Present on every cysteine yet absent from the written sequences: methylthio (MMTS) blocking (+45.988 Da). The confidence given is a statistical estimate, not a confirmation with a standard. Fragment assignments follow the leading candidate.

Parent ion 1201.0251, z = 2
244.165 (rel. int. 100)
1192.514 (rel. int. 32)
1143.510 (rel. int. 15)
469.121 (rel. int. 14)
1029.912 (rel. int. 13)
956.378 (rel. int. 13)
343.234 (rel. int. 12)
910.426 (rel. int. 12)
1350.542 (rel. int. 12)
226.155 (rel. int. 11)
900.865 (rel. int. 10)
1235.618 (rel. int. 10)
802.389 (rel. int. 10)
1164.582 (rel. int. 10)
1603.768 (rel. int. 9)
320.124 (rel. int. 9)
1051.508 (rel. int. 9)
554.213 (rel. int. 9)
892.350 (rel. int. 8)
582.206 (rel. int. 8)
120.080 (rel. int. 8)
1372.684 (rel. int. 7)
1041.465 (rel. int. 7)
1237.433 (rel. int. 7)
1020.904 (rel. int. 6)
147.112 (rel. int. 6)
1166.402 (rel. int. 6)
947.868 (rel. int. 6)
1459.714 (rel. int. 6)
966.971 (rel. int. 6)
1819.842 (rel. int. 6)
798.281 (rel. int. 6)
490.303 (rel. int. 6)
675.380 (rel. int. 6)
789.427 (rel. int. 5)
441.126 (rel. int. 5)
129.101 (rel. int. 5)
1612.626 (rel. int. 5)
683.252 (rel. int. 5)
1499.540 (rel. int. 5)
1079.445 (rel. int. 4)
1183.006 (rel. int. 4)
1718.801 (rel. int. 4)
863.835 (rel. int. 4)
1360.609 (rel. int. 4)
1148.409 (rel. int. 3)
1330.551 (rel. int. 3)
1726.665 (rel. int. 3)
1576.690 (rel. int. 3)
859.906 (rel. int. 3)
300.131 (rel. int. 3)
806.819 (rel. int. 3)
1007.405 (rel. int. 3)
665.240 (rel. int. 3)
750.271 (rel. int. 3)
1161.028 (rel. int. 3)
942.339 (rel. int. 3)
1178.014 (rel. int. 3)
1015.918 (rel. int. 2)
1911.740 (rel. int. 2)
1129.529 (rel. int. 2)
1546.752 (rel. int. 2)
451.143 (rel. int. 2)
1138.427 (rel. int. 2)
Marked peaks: 147.112 -> y1; 244.165 -> y2; 343.234 -> y3; 490.303 -> y4; 675.380 -> y6; 789.427 -> y7; 1051.508 -> y9; 1164.582 -> y10; 1235.618 -> y11; 1372.684 -> y12; 1459.714 -> y13; 1546.752 -> y14; 1603.768 -> y15; 802.389 -> y15^2+; 1718.801 -> y16; 859.906 -> y16^2+; 1819.842 -> y17; 910.426 -> y17^2+; 966.971 -> y18^2+; 1041.465 -> y19^2+; 1143.510 -> y21^2+; 320.124 -> b3; 469.121 -> b4; 582.206 -> b5; 683.252 -> b6; 798.281 -> b7; 942.339 -> b9; 1350.542 -> b13; 1499.540 -> b14; 750.271 -> b14^2+; 1612.626 -> b15; 806.819 -> b15^2+; 1726.665 -> b16; 863.835 -> b16^2+; 892.350 -> b17^2+; 1911.740 -> b18; 956.378 -> b18^2+; 1029.912 -> b19^2+; 1079.445 -> b20^2+; 129.101 -> y1-18; 226.155 -> y2-18; 665.240 -> b6-18; 1148.409 -> b11-18; 947.868 -> b18-17^2+; 1020.904 -> b19-18^2+; 441.126 -> a4; 554.213 -> a5; 1192.514 -> parent-17^2+; 300.131 -> int. NGQ; 120.080 -> immonium F
Sequence: N(deam)GFCITDGSSHALCLNGQFVPK - very strong, 99%
Molecular formula: C102H157N27O32S4; Calculated monoisotopic mass: 2400.0371 Da; Source protein: Sushi domain-containing protein (HPBE_LOCUS13571, A0A183FY74); Location: 52-73; Species: Heligmosomoides polygyrus; Measured neutral mass: 2400.036 Da

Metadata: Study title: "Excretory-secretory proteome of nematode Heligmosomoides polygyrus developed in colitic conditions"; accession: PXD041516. The sample material stems from Heligmosomoides polygyrus bakeri. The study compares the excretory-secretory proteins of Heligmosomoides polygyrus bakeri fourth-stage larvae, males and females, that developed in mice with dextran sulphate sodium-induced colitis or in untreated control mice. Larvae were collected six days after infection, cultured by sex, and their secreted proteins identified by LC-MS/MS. Sample details: material: excretory-secretory products; time: L4 stage (6 days post infection). The proteins had been digested by trypsin. For these measurements the instrument was LTQ Orbitrap Elite.